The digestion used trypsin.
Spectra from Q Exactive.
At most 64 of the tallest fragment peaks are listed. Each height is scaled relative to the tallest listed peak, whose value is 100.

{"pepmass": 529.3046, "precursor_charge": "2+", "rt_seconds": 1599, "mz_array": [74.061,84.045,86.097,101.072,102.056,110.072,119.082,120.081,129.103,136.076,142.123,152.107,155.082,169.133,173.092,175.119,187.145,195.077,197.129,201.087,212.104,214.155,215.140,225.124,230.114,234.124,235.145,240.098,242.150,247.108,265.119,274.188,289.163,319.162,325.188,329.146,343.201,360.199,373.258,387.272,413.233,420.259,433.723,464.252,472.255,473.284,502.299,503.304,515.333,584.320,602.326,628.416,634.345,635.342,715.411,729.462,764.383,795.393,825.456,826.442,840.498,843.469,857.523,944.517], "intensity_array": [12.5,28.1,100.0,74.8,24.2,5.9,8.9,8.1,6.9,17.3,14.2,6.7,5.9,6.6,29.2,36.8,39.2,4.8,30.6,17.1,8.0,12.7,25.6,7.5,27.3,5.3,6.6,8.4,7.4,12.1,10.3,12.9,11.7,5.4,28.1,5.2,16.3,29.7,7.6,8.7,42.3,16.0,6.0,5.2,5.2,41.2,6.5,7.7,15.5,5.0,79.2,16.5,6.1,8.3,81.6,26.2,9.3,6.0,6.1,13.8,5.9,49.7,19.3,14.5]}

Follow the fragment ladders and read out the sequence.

Charge 2+ and m/z 529.3046 put the neutral mass of the precursor at 1056.595 Da.

The y ladder begins at 19.018 (water plus a proton) and is read from the C-terminus:
y1 175.119: +156.101 = R
y2 289.163: +114.044 = N
y3 360.199: +71.036 = A
y4 473.284: +113.085 = L/I
y5 602.326: +129.042 = E
y6 715.411: +113.085 = L/I
y7 843.469: +128.058 = Q
y8 944.517: +101.048 = T
Step from the final y ion to the whole peptide (MH+): 113.08 = L/I

The b series is read from the N-terminus and starts from a proton (1.007):
b2 215.140: +214.133 = a gap consistent with L/I + T
b3 343.201: +128.061 = Q

The matching peptide is LTQIELANR; 1056.593 Da is its calculated mass. The steps do not tell L from I, so the letters chosen there are not shown by the ladders.

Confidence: secure
Matched peaks: imm. T at 74.061, imm. E-H2O at 84.045, imm. L/I at 86.097, imm. Q at 101.072, imm. E at 102.056, y(1) at 175.119, a(2) at 187.145, b(2)-H2O at 197.129, int. TQ-H2O at 212.104, int. QI-CO at 214.155, b(2) at 215.140, int. TQ at 230.114, int. QI at 242.150, y(2) at 289.163, b(3)-H2O at 325.188, b(3) at 343.201, y(3) at 360.199, y(7)-H2O++ at 413.233, y(8)-NH3++ at 464.252, y(4) at 473.284, y(5)-H2O at 584.320, y(5) at 602.326, y(6) at 715.411, y(7)-H2O at 825.456, y(7)-NH3 at 826.442, y(7) at 843.469, y(8) at 944.517